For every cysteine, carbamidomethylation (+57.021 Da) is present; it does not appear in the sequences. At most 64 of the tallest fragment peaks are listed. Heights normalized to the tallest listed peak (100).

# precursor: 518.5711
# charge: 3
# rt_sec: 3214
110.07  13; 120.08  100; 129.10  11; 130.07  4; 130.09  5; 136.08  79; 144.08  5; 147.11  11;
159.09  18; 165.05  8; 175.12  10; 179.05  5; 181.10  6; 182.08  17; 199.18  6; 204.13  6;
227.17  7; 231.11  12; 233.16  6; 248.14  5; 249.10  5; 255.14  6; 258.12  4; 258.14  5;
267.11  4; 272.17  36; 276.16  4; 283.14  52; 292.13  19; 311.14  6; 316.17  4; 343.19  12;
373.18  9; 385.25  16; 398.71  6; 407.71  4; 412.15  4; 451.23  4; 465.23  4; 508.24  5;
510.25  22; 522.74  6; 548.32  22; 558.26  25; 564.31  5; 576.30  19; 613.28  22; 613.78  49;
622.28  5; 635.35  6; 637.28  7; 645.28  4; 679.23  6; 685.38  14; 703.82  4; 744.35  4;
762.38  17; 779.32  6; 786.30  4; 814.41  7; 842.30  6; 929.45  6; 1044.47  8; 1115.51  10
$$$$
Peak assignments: 175.12 [y1+ +R]; 272.17 [y2+ +P]; 385.25 [y3+ +I]; 548.32 [y4+ +Y]; 685.38 [y5+ +H]; 343.19 [y5++]; 814.41 [y6+ +E]; 407.71 [y6++]; 929.45 [y7+ +D]; 465.23 [y7++]; 1044.47 [y8+ +D]; 522.74 [y8++]; 1115.51 [y9+ +A]; 558.26 [y9++]; 622.28 [y10++ +Q]; 703.82 [y11++ +Y]; 311.14 [b2+ +FY]; 255.14 [y2-NH3+]; 398.71 [y6-H2O++]; 613.28 [y10-H2O++]; 613.78 [y10-NH3++]; 283.14 [a2+]; 249.10 [internal EH-H2O]; 267.11 [internal EH]; 292.13 [internal YQ]; 110.07 [imm(H)]; 120.08 [imm(F)]; 136.08 [imm(Y)]
Putative peptide: FYQADDEHYIPR
ID confidence: 99%
Lower-ranked matches: none close
Mods: none
Chemical formula: C71H96N18O22
Calculated mass: 1552.6947 Da
Error: -2.0 ppm
Observed mass: 1552.691 Da
Order taken from the database: none

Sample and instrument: organism=Homo sapiens. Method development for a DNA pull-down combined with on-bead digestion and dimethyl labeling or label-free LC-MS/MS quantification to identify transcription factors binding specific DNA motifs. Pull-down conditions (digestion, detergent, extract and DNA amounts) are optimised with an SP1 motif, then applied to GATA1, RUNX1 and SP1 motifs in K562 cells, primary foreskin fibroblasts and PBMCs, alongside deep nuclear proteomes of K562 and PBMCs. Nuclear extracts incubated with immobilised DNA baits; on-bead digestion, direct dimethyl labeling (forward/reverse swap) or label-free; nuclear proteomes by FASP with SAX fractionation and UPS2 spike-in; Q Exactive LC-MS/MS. Sample conditions: strain: K562; treatment: none (nuclear proteome); extract: nuclear extract, FASP digest; method: label-free, SAX fractionation; fraction: SAX pH 5. Peptides were fragmented with HCD.